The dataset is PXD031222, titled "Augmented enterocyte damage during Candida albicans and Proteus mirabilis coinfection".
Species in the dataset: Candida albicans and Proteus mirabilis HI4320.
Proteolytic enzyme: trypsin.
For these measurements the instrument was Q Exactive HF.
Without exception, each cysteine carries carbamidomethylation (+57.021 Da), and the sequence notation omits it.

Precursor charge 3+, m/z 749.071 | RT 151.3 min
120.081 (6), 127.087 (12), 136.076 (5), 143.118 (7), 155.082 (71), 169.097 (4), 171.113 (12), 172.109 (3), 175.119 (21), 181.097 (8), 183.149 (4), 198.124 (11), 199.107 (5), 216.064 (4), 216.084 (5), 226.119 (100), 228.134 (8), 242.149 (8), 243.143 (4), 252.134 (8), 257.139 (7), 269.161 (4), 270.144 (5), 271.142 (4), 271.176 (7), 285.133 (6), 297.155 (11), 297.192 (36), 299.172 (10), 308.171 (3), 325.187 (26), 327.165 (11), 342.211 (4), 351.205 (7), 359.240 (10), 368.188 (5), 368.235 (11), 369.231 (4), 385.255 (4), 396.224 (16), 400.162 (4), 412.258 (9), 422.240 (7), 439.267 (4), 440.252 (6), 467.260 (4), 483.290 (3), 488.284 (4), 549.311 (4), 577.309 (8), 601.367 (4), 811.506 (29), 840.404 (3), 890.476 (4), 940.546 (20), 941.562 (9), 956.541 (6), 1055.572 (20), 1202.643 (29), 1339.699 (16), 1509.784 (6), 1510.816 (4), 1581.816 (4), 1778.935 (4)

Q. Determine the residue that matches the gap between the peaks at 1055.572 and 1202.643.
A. Subtraction gives 147.071, which matches the residue mass of phenylalanine (F) (147.068).

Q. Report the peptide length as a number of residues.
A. It contains 22 residues.

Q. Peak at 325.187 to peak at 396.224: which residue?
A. The residue mass of alanine (A) is 71.037, which matches the gap of 71.037.

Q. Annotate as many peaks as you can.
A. y1 175.119 | y3 359.240 | y4 488.284 | y5 601.367 | y7 811.506 | y8 940.546 | y9 1055.572 | y10 1202.643 | y11 1339.699 | y16 1778.935 | b2 155.082 | b3 226.119 | b4 325.187 | b5 396.224 | b6 467.260 | y2-NH3 271.176 | y3-NH3 342.211 | a2 127.087 | a3 198.124 | a4 297.192 | a6 439.267 | int. AV-CO 143.118 | int. AP 169.097 | int. AV 171.113 | int. PT-H2O 181.097 | int. PT 199.107 | int. GAV 228.134 | int. AVA 242.149 | int. APT-H2O 252.134 | int. HF-CO 257.139 | int. APT 270.144 | int. HF 285.133 | int. GAVA 299.172 | int. GLH 308.171 | int. PTAG 327.165 | int. HFD 400.162 | int. PTAGL 440.252 | int. PTAGLH 577.309 | imm(F) 120.081

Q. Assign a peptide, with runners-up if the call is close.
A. PGAVAAPTAGLHFDEPLLEALR
Confidence in the match: confident
Next best: none close